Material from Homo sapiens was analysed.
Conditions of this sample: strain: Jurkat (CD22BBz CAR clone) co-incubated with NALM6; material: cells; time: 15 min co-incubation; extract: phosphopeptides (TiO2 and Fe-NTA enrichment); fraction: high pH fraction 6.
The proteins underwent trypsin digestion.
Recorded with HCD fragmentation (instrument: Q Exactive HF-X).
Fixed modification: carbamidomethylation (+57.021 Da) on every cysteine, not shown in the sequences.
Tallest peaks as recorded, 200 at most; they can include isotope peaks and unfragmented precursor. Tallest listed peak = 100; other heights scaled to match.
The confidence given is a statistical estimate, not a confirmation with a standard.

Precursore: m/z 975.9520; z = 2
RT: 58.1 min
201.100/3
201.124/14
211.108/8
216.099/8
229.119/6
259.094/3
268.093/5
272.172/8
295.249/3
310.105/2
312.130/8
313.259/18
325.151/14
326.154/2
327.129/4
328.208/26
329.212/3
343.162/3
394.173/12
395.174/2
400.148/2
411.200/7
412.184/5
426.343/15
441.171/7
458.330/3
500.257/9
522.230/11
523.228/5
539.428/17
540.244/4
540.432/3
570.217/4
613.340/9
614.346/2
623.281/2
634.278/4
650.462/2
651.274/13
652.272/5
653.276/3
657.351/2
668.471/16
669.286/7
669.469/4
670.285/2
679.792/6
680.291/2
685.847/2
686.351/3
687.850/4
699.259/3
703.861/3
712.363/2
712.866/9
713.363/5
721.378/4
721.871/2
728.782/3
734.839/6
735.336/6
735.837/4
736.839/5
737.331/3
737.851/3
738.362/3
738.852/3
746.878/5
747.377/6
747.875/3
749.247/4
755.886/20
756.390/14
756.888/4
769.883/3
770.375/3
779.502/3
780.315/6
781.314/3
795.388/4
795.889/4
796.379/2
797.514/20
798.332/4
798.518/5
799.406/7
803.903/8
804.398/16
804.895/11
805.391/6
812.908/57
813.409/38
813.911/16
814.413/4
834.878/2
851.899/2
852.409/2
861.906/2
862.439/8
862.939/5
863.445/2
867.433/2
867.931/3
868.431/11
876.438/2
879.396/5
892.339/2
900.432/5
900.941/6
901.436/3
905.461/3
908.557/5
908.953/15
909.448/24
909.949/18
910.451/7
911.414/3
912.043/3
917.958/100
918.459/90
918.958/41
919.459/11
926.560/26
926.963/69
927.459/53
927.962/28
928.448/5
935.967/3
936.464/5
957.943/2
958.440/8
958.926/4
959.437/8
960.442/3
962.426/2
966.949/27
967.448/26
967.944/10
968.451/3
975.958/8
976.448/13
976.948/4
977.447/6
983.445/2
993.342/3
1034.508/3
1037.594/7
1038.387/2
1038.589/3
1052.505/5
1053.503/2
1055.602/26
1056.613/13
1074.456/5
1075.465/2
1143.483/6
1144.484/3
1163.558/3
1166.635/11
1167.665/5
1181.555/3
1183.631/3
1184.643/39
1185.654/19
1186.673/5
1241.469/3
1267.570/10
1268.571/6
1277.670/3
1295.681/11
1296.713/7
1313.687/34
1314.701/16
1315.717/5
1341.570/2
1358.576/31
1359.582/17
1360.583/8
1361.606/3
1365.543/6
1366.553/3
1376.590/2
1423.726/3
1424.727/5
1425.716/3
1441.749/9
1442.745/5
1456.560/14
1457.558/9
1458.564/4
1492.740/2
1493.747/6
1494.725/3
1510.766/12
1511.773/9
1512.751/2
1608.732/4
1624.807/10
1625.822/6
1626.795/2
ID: EVNS[+79.9663]QEEEEEELLR[+6.0201]K[+4.0251] [secure, 99%]
Molecular formula: C70[13C]6H122[2H]4N21O36P
Calculated monoisotopic mass: 1949.8864 Da
Intensity explained: 48%
Bonds covered: 12 of 14
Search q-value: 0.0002
Order not fixed by the main ion series: E1-V2, R14-K15
Fragment matches: 313.259 y2 +R[+6.0201]K[+4.0251], 426.343 y3 +L, 539.428 y4 +L, 668.471 y5 +E, 797.514 y6 +E, 926.560 y7 +E, 1055.602 y8 +E, 1184.643 y9 +E, 1313.687 y10 +E, 657.351 y10(2+), 1441.749 y11 +Q, 721.378 y11(2+), 1608.732 y12 +S[+79.9663], 229.119 b2 +EV, 343.162 b3 +N, 295.249 y2-H2O, 650.462 y5-H2O, 779.502 y6-H2O, 1037.594 y8-H2O, 1166.635 y9-H2O, 1295.681 y10-H2O, 1423.726 y11-H2O, 1424.727 y11-NH3, 712.866 y11-NH3(2+), 1510.766 y12-H3PO4, 755.886 y12-H3PO4(2+), 1624.807 y13-H3PO4, 812.908 y13-H3PO4(2+), 862.439 y14-H3PO4(2+), 211.108 b2-H2O, 325.151 b3-H2O, 412.184 b4-H3PO4, 540.244 b5-H3PO4, 669.286 b6-H3PO4, 749.247 b6-H2O, 798.332 b7-H3PO4, 851.899 b14-H3PO4(2+), 201.124 a2, 926.963 prec-H3PO4(2+), 966.949 prec-H2O(2+), 975.958 prec(2+), 259.094 EE internal, 326.154 b3-H2O isotope, 540.432 y4 isotope, 669.469 y5 isotope, 670.285 b6-H3PO4 isotope, 713.363 y11-NH3(2+) isotope, 756.390 y12-H3PO4(2+) isotope, 756.888 y12-H3PO4(2+) 2nd isotope, 798.518 y6 isotope, 813.409 y13-H3PO4(2+) isotope, 813.911 y13-H3PO4(2+) 2nd isotope, 814.413 y13-H3PO4(2+) 3rd isotope, 862.939 y14-H3PO4(2+) isotope, 863.445 y14-H3PO4(2+) 2nd isotope, 927.459 prec-H3PO4(2+) isotope, 927.962 prec-H3PO4(2+) 2nd isotope, 967.448 prec-H2O(2+) isotope, 967.944 prec-H2O(2+) 2nd isotope, 968.451 prec-H2O(2+) 3rd isotope, 1038.589 y8-H2O isotope, 1056.613 y8 isotope, 1185.654 y9 isotope, 1314.701 y10 isotope, 1442.745 y11 isotope, 1511.773 y12-H3PO4 isotope, 1625.822 y13-H3PO4 isotope